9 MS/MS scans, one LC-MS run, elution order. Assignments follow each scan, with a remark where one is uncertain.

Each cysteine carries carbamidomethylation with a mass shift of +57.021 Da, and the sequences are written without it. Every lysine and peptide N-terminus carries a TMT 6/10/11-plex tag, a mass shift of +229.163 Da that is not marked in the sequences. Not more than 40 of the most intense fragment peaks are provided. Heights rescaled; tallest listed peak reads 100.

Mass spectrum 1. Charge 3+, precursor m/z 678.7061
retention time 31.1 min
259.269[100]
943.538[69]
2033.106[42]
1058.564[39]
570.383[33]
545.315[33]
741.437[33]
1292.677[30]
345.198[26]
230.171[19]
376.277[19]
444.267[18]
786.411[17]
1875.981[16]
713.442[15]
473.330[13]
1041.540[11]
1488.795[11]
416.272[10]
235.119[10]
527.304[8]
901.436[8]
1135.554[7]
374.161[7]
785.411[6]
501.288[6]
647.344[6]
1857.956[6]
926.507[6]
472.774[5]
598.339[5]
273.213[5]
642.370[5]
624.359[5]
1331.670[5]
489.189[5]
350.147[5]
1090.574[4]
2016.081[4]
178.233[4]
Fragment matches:
  943.538 y6
  2033.106 parent
  1058.564 y7
  570.383 y3
  545.315 b3
  741.437 b5
  1292.677 y9
  345.198 b1
  230.171 tag ion
  376.277 y1
  444.267 b2
  713.442 a5
  473.330 y2
  1041.540 y7-NH3
  1488.795 y11
  416.272 a2
  235.119 int. PH
  527.304 b3-H2O
  374.161 int. GCR
  926.507 y6-NH3
  642.370 b4
  624.359 b4-H2O
  489.189 int. N[+0.9840]GCR
  350.147 int. PHN[+0.9840]
  1090.574 b8
Proposed sequence: DVTPVPHN[+0.9840]GCRPPK picked at isotope +1, 90%
Backbone bonds with an ion: 10 of 13; Source protein: Small ribosomal subunit protein uS11 (rpsK, P04969)

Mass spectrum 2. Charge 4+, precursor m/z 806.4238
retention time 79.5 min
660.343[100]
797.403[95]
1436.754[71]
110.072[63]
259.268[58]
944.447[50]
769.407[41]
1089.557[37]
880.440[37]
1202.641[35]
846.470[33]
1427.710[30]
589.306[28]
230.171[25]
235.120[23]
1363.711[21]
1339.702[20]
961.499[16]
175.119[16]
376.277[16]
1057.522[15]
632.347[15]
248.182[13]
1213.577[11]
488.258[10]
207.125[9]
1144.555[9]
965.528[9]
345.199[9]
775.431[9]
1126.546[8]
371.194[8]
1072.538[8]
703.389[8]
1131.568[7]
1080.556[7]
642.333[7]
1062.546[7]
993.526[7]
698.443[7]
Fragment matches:
  660.343 b4
  797.403 b5
  1436.754 y13
  110.072 imm. H
  944.447 b6
  769.407 a5
  1089.557 y10
  880.440 b6-CH4SO
  1202.641 y11
  846.470 y8
  1427.710 b11-H2O
  589.306 b3
  230.171 tag ion
  235.120 int. PH
  1339.702 y12
  961.499 y9
  175.119 y1
  1057.522 b7
  632.347 a4
  1213.577 b9-H2O
  488.258 b2
  207.125 int. PH-CO
  1144.555 b8
  775.431 y7
  1126.546 b8-H2O
  1072.538 y10-NH3
  1080.556 b8-CH4SO
  642.333 b4-H2O
  993.526 b7-CH4SO
Proposed sequence: EETAHM[+15.9949]ISSLTVQLPHIQDAATLVTDR picked at isotope +1, 98%
Backbone bonds with an ion: 15 of 26; Source protein: Uncharacterized lipoprotein YutC (yutC, O32128)

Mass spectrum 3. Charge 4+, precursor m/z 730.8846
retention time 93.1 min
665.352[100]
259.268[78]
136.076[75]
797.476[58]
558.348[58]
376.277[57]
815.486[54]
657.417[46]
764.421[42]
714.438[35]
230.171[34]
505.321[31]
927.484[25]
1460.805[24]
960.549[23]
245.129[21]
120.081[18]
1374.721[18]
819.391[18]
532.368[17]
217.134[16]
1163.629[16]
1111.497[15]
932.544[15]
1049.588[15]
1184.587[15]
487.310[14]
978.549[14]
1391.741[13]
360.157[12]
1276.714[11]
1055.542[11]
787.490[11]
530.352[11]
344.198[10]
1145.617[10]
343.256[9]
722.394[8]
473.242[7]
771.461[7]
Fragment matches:
  665.352 y3
  136.076 imm. Y
  797.476 b7-H2O
  558.348 b4
  376.277 y1
  815.486 b7
  657.417 b5
  764.421 y4
  714.438 b6
  230.171 tag ion
  505.321 y2
  927.484 y5
  245.129 int. PF
  120.081 imm. F
  1374.721 b12-NH3
  217.134 int. PF-CO
  1163.629 b10
  1049.588 b9
  1184.587 y7
  487.310 b3
  978.549 b8
  1391.741 b12
  360.157 int. DPF
  1276.714 b11
  1055.542 y6
  787.490 a7
  530.352 a4
  344.198 int. PFV
  1145.617 b10-H2O
  343.256 b1
  473.242 int. IDPF
Proposed sequence: ISGAVGTYANIDPFVEQYVCEK picked at isotope +2, 99%
Backbone bonds with an ion: 18 of 21; Source protein: Adenylosuccinate lyase (purB, P12047)

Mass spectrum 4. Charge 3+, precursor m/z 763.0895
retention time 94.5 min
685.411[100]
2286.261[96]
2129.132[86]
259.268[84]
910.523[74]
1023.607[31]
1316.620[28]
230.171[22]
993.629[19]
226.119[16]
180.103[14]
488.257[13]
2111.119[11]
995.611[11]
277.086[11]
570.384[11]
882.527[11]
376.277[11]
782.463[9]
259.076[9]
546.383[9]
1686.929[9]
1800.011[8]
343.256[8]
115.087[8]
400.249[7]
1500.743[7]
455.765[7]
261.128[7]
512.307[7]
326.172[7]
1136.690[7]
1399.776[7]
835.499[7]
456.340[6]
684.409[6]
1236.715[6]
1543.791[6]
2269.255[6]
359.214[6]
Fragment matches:
  1316.620 b10
  230.171 tag ion
  488.257 b2
  376.277 y1
  546.383 y3
  1686.929 y15
  1800.011 y16
  1500.743 b12
  1399.776 y12
  1236.715 y11
  359.214 b1
Proposed sequence: EEISTVYAGDIAAAVGLK and a sodium ion in place of a proton (+21.982 Da), position not fixed by the fragments, 40% / anything else, 60%

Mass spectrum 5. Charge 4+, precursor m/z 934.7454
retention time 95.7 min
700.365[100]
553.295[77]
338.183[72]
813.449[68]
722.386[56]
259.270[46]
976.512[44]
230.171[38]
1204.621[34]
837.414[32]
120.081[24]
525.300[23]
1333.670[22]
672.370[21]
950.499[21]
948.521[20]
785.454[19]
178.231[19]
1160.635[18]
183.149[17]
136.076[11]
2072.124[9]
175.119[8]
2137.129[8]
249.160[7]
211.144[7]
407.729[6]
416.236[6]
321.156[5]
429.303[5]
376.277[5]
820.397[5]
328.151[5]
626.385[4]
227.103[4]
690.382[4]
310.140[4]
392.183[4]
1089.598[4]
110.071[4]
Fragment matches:
  700.365 b4
  553.295 b3
  338.183 y2
  813.449 b5
  722.386 y6
  976.512 b6
  230.171 tag ion
  1204.621 b8
  837.414 y7
  120.081 imm. F
  525.300 a3
  1333.670 b9
  672.370 a4
  950.499 y8
  948.521 a6
  785.454 a5
  1160.635 y10
  183.149 int. LP-CO
  136.076 imm. Y
  2072.124 b14-CH4SO
  175.119 y1
  211.144 int. LP
  416.236 b2
  321.156 y2-NH3
  429.303 int. AK
  328.151 int. PET
  227.103 int. PE
  690.382 int. NM[+15.9949]AK
  310.140 int. PET-H2O
  392.183 int. YID
  1089.598 b7
  110.071 imm. H
Proposed sequence: EGHFLYIDEINM[+15.9949]AKPETLPILN[+0.9840]GVLDYR, 98%
Backbone bonds with an ion: 14 of 27; Source protein: Uncharacterized protein YojN (yojN, O31850)

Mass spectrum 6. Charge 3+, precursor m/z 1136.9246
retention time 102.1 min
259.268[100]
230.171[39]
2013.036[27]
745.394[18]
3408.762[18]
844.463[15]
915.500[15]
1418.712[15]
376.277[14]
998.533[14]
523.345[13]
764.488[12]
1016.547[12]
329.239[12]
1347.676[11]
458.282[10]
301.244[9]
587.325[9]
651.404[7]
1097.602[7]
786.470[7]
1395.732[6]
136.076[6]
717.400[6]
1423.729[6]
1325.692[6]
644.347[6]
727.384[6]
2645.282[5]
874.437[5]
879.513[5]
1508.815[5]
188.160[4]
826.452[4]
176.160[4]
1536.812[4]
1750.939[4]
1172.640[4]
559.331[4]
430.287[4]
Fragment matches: nothing assigned
Proposed sequence: unassigned

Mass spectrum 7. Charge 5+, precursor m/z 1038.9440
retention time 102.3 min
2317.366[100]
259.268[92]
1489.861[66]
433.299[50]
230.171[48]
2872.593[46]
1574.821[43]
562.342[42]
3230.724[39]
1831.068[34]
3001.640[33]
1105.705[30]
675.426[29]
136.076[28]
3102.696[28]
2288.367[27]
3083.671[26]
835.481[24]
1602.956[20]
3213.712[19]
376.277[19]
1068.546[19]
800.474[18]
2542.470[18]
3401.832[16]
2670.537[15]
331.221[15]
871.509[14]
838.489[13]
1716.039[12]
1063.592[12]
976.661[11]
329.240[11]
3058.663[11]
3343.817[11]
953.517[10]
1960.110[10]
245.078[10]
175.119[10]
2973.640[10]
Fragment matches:
  2317.366 b14
  1489.861 b9
  433.299 y2
  230.171 tag ion
  2872.593 b19
  562.342 y3
  1831.068 b12
  3001.640 b20
  1105.705 b5
  675.426 y4
  136.076 imm. Y
  3102.696 b21
  1602.956 b10
  3213.712 b22-H2O
  376.277 y1
  1068.546 y7
  2542.470 b16
  3401.832 b24
  2670.537 b17
  838.489 y5
  1716.039 b11
  976.661 b4
  953.517 y6
  1960.110 b13
  245.078 int. DE
  2973.640 a20
Proposed sequence: LYLKEPTADLLDEKPQQSDETELGISYDEIDDYLEGK picked at isotope +1, 95%
Backbone bonds with an ion: 21 of 36; Source protein: NH(3)-dependent NAD(+) synthetase (nadE, P08164)

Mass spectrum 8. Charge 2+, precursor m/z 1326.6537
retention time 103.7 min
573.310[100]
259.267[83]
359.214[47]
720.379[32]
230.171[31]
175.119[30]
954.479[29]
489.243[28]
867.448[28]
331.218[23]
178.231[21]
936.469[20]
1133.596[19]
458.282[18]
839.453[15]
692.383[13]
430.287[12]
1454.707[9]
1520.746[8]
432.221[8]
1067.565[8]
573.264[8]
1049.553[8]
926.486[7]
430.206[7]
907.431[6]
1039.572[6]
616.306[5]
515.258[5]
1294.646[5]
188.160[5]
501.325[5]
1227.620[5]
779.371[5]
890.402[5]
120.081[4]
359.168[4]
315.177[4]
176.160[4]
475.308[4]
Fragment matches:
  573.310 b3
  359.214 b1
  720.379 b4
  230.171 tag ion
  175.119 y1
  954.479 b6
  867.448 b5
  331.218 a1
  936.469 b6-H2O
  1133.596 y10-CH4SO
  458.282 b2
  839.453 a5
  692.383 a4
  430.287 a2
  1454.707 b11
  1520.746 y14-CH4SO
  432.221 y4
  1067.565 b7
  1049.553 b7-H2O
  926.486 a6
  907.431 y8-CH4SO
  1039.572 a7
  616.306 y6-CH4SO
  515.258 y5-CH4SO
  779.371 y7-CH4SO
  120.081 imm. F
Proposed sequence: EVDFFSIGTNDLIQYTM[+15.9949]AADR picked at isotope +1, 98%
Backbone bonds with an ion: 10 of 20; Source protein: Phosphoenolpyruvate-protein phosphotransferase (ptsI, P08838)

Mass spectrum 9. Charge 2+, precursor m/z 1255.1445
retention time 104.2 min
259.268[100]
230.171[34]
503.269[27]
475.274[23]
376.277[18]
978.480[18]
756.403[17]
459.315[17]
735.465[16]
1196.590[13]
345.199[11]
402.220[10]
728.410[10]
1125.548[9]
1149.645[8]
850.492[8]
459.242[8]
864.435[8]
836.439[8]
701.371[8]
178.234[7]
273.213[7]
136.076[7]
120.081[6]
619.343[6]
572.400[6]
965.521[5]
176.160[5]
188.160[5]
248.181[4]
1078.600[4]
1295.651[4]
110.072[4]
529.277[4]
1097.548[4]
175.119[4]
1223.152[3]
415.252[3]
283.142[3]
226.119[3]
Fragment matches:
  230.171 tag ion
  503.269 b3
  475.274 a3
  376.277 y1
  978.480 b7
  459.315 y2-CH4SO
  735.465 y4-CH4SO
  1196.590 b9
  345.199 b1
  402.220 b2
  1125.548 b8
  1149.645 y8-CH4SO
  850.492 y5-CH4SO
  864.435 b6
  836.439 a6
  701.371 b5
  136.076 imm. Y
  120.081 imm. F
  572.400 y3-CH4SO
  965.521 y6-CH4SO
  1078.600 y7-CH4SO
  1295.651 b10
  1097.548 a8
Proposed sequence: DGTPTYNFAVAIDDYLM[+15.9949]K picked at isotope +1, 99%
Backbone bonds with an ion: 10 of 17; Source protein: Glutamate--tRNA ligase (gltX, P22250)

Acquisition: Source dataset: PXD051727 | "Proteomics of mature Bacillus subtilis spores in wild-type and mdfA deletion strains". Organism of origin: Bacillus subtilis PY79. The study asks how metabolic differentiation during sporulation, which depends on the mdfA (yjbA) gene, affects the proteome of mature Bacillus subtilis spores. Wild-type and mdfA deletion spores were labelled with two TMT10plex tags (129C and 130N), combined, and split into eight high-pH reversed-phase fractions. Sample conditions: strain: PY79; material: mature spores; extract: high pH reversed-phase peptide fraction; fraction: 4. Digestion of the proteins employed trypsin. Tandem mass spectra were obtained on Orbitrap Fusion.